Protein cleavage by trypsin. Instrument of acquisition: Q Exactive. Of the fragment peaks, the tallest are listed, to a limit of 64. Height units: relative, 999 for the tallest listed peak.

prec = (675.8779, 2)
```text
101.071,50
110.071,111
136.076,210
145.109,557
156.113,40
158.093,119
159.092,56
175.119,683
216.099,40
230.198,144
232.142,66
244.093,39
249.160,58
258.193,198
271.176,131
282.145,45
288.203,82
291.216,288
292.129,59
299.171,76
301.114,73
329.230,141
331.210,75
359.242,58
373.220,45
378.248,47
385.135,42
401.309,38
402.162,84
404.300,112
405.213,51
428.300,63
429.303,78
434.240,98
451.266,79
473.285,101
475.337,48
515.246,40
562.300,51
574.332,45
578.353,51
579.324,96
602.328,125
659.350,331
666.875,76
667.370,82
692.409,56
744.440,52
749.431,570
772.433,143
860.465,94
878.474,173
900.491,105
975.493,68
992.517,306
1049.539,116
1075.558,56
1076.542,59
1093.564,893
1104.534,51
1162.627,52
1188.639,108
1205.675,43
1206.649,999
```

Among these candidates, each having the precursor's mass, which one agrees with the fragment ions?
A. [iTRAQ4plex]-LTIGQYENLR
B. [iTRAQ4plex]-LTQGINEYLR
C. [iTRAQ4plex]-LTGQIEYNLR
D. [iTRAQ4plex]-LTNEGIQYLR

D

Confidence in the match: 0.99
Peak identities:
- 175.12: y(1)
- 288.20: y(2)
- 451.27: y(3)
- 579.32: y(4)
- 692.41: y(5)
- 749.43: y(6)
- 878.47: y(7)
- 992.52: y(8)
- 1093.56: y(9)
- 258.19: b(1)
- 359.24: b(2)
- 473.29: b(3)
- 602.33: b(4)
- 659.35: b(5)
- 772.43: b(6)
- 900.49: b(7)
- 158.09: y(1)-NH3
- 271.18: y(2)-NH3
- 434.24: y(3)-NH3
- 562.30: y(4)-NH3
- 860.47: y(7)-H2O
- 975.49: y(8)-NH3
- 1075.56: y(9)-H2O
- 1076.54: y(9)-NH3
- 230.20: a(1)
- 574.33: a(4)
- 744.44: a(6)
- 666.88: parent-H2O(2+)
- 667.37: parent-NH3(2+)
- 216.10: internal TN
- 244.09: internal NE
- 292.13: internal QY
- 299.17: internal GIQ
- 301.11: internal NEG
- 402.16: internal TNEG
- 405.21: internal IQY
- 101.07: Imm-Q
- 136.08: Imm-Y
- 145.11: tag ion